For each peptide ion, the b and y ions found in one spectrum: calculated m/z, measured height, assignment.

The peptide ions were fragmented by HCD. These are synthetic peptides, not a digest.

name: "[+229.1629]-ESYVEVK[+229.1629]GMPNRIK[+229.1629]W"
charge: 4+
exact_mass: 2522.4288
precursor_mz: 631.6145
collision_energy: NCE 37
mz: [205.097, 359.213, 416.274, 446.245, 521.822, 529.990, 562.355, 563.013, 587.342, 606.027, 609.308, 615.853, 617.006, 639.050, 647.376, 654.701, 675.439, 675.887, 693.404, 708.377, 722.415, 741.407, 794.482, 837.419, 844.016, 846.955, 908.537, 936.488, 958.071, 1042.636, 1083.119]
abundance: [11, 52, 7, 26, 22, 19, 81, 100, 7, 26, 67, 37, 44, 19, 48, 4, 44, 93, 15, 37, 67, 74, 15, 44, 7, 11, 11, 4, 4, 4, 7]
assignment: ["y1", "b1", "y4^2", "b2", "y6^2", "y9^3", "y2", "y10^3", "y7^2", "y11^3", "b3", "y8^2", "b12^3", "y12^3", "b7^2", "b13^3", "y3", "b8^2", "y13^3", "b4", "y14^3", "b9^2", "y9^2", "b5", "y10^2", "b11^2", "y11^2", "b6", "y12^2", "y6", "y14^2"]

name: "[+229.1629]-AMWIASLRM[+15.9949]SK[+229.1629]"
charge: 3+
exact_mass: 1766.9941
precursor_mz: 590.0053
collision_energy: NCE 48
mz: [301.207, 376.276, 432.248, 463.308, 579.836, 618.327, 731.411, 766.444, 802.448, 889.480, 1002.564]
abundance: [89, 74, 100, 44, 5, 99, 39, 6, 26, 17, 5]
assignment: ["b1", "y1", "b2", "y2", "b8^2", "b3", "b4", "y4", "b5", "b6", "b7"]

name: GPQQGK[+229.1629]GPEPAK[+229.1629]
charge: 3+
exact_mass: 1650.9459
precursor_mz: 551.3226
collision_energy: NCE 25
mz: [155.081, 272.686, 283.140, 376.276, 385.734, 411.199, 413.243, 441.753, 447.313, 468.220, 490.280, 544.366, 554.801]
abundance: [18, 20, 13, 17, 5, 9, 9, 5, 10, 2, 5, 100, 20]
assignment: ["b2", "y3^2", "b3", "y1", "y5^2", "b4", "b6^2", "b7^2", "y2", "b5", "b8^2", "y3", "b9^2"]

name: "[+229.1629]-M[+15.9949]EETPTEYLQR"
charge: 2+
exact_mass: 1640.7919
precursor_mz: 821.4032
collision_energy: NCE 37
mz: [175.119, 303.178, 377.206, 405.211, 416.262, 506.248, 579.325, 635.291, 708.367, 736.339, 809.415, 906.468, 934.439, 1007.516, 1063.482, 1136.558, 1226.545, 1265.601, 1339.629]
abundance: [100, 16, 11, 3, 13, 5, 77, 13, 16, 25, 5, 100, 5, 49, 20, 36, 8, 43, 3]
assignment: ["y1", "y2", "b1", "y6^2", "y3", "b2", "y4", "b3", "y5", "b4", "y6", "y7", "b6", "y8", "b7", "y9", "b8", "y10", "b9"]

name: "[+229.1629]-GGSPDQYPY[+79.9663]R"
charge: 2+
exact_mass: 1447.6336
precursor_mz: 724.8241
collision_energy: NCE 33
mz: [175.119, 287.192, 344.213, 418.149, 431.245, 515.201, 643.325, 678.265, 771.383, 806.323, 921.350, 934.447, 1018.403, 1105.435, 1162.456, 1274.529]
abundance: [24, 6, 7, 1, 24, 22, 100, 9, 23, 24, 2, 33, 14, 3, 4, 8]
assignment: ["y1", "b1", "b2", "y2", "b3", "y3", "b5", "y4", "b6", "y5", "y6", "b7", "y7", "y8", "y9", "b9"]

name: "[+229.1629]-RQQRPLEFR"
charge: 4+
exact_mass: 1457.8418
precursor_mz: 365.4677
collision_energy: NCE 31
mz: [175.119, 193.639, 257.669, 266.835, 299.186, 321.698, 322.187, 331.187, 336.880, 379.895, 386.271, 409.238, 428.917, 451.230, 473.267, 514.330, 537.296, 564.314, 569.338, 642.388, 661.367]
abundance: [54, 13, 11, 8, 3, 19, 100, 5, 4, 18, 3, 8, 9, 71, 13, 4, 9, 31, 6, 6, 44]
assignment: ["y1", "b1^2", "b2^2", "b4^3", "b5^3", "b3^2", "y2", "y5^2", "b6^3", "b7^3", "b1", "y6^2", "b8^3", "y3", "y7^2", "b2", "y8^2", "y4", "b7^2", "b3", "y5"]

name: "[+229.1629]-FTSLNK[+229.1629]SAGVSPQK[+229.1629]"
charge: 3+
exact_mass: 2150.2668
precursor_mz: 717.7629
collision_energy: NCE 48
mz: [301.197, 376.276, 377.239, 478.286, 504.334, 565.318, 575.355, 601.387, 618.871, 654.390, 678.402, 682.901, 688.419, 732.435, 787.488, 792.445, 844.509, 915.546, 1002.578, 1149.703, 1364.794]
abundance: [4, 100, 81, 41, 18, 50, 6, 60, 10, 9, 21, 9, 30, 2, 4, 22, 7, 4, 4, 2, 2]
assignment: ["y3^2", "y1", "b1", "b2", "y2", "b3", "b6^2", "y3", "b7^2", "b8^2", "b4", "b9^2", "y4", "b10^2", "y5", "b5", "y6", "y7", "y8", "b6", "b9"]

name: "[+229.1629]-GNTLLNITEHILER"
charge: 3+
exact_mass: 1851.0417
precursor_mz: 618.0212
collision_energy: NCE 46
mz: [175.119, 287.192, 304.162, 334.198, 401.235, 417.246, 502.282, 530.330, 615.366, 667.389, 728.450, 796.431, 842.493, 897.479, 1010.563, 1124.606]
abundance: [29, 9, 5, 4, 29, 15, 100, 16, 60, 17, 21, 7, 18, 10, 3, 2]
assignment: ["y1", "b1", "y2", "y5^2", "b2", "y3", "b3", "y4", "b4", "y5", "b5", "y6", "b6", "y7", "y8", "y9"]

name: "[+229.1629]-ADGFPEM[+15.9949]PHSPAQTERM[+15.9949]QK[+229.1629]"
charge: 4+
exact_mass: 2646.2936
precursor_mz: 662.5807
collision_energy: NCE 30
mz: [301.207, 376.276, 404.239, 416.234, 473.256, 504.334, 519.284, 519.938, 552.289, 583.313, 601.301, 614.287, 618.832, 620.324, 644.315, 657.803, 667.358, 676.666, 710.874, 717.377, 744.696, 779.404, 805.877, 827.930, 846.419, 901.448, 920.922, 965.969, 993.455, 1014.496]
abundance: [3, 6, 6, 15, 8, 4, 1, 15, 43, 5, 15, 24, 4, 90, 10, 34, 100, 11, 80, 3, 5, 27, 3, 86, 68, 6, 3, 4, 47, 3]
assignment: ["b1", "y1", "y4^2", "b2", "b3", "y2", "y6^2", "y11^3", "y12^3", "y7^2", "y13^3", "b9^2", "y8^2", "b4", "y14^3", "b10^2", "y9^2", "y15^3", "y10^2", "b5", "y17^3", "y11^2", "b13^2", "y12^2", "b6", "y13^2", "b15^2", "y14^2", "b7", "y15^2"]

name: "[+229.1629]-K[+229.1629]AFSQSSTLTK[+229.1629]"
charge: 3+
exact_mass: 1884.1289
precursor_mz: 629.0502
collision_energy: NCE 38
mz: [239.165, 294.218, 295.707, 329.736, 376.276, 403.270, 446.786, 477.323, 510.816, 554.332, 587.428, 590.407, 597.848, 648.372, 658.465, 691.455, 704.914, 755.438, 778.487, 805.534, 865.519, 892.566, 993.578, 1020.624, 1080.610, 1107.656, 1194.688, 1227.678, 1295.736, 1298.715, 1408.820]
abundance: [1, 9, 2, 14, 45, 27, 24, 70, 48, 45, 9, 40, 33, 38, 5, 32, 14, 8, 26, 8, 100, 6, 5, 5, 9, 2, 2, 3, 2, 3, 2]
assignment: ["y2^2", "b1^2", "y3^2", "b2^2", "y1", "b3^2", "b4^2", "y2", "b5^2", "b6^2", "b1", "y3", "b7^2", "b8^2", "b2", "y4", "b9^2", "b10^2", "y5", "b3", "y6", "b4", "y7", "b5", "y8", "b6", "b7", "y9", "b8", "y10", "b9"]

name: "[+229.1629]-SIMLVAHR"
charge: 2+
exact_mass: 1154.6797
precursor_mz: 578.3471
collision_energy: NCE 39
mz: [175.119, 312.178, 317.202, 383.215, 430.286, 482.283, 491.291, 561.327, 595.367, 674.411, 726.408, 773.479, 839.492, 844.516]
abundance: [100, 7, 24, 8, 17, 5, 6, 32, 4, 52, 12, 41, 11, 35]
assignment: ["y1", "y2", "b1", "y3", "b2", "y4", "b7^2", "b3", "y5", "b4", "y6", "b5", "y7", "b6"]

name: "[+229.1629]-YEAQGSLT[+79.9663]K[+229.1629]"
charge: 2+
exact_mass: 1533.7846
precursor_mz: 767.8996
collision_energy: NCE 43
mz: [376.276, 393.234, 522.276, 593.313, 670.374, 721.372, 778.393, 865.425, 978.509]
abundance: [81, 60, 100, 47, 9, 36, 25, 24, 9]
assignment: ["y1", "b1", "b2", "b3", "y3", "b4", "b5", "b6", "b7"]